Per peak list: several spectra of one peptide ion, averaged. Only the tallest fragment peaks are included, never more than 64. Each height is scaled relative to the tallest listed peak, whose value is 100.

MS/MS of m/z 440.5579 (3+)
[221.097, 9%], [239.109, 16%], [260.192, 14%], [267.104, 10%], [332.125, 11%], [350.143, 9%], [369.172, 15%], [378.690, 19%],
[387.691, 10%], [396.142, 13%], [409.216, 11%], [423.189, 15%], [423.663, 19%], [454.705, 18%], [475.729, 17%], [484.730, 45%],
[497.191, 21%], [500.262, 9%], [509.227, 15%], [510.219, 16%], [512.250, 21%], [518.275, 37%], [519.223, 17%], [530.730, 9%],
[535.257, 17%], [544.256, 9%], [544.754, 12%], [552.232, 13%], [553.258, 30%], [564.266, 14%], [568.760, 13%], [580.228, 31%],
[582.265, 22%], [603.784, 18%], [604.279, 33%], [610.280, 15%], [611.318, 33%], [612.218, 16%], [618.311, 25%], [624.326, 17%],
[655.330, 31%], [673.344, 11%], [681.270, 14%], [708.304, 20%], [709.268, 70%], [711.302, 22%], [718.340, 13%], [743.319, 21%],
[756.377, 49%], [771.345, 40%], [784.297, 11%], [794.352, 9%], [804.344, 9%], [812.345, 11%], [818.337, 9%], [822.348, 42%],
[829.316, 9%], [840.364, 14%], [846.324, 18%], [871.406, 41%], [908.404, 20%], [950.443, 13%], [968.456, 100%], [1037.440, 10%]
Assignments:
  968.46 y8
  709.27 int(PDTHEE)
  756.38 y6
  484.73 y8 2+
  871.41 y7
  518.28 y4
  580.23 int(PDTHE)
  655.33 y5
  553.26 y9 2+
  497.19 int(THEE)
  378.69 y6 2+
  603.78 y10 2+
  475.73 y8-H2O 2+
  509.23 int(HEEL)
  369.17 y9 3+
  260.19 y2
  564.27 b5
  396.14 int(HEE)
  950.44 y8-H2O
  544.75 y9-H2O 2+ iso1
  544.26 y9-H2O 2+
  500.26 y4-H2O
  350.14 int(HPD)
  530.73 b9 2+
Rank 1: ITHPDTHEELK
ID confidence: 99%
Next best: n/a
PTMs: none
Backbone bonds with an ion: 8 of 10
Order not fixed by the main ion series: L10-K11

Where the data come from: The sample was prepared from Zea mays. Which fragmentation method? CID.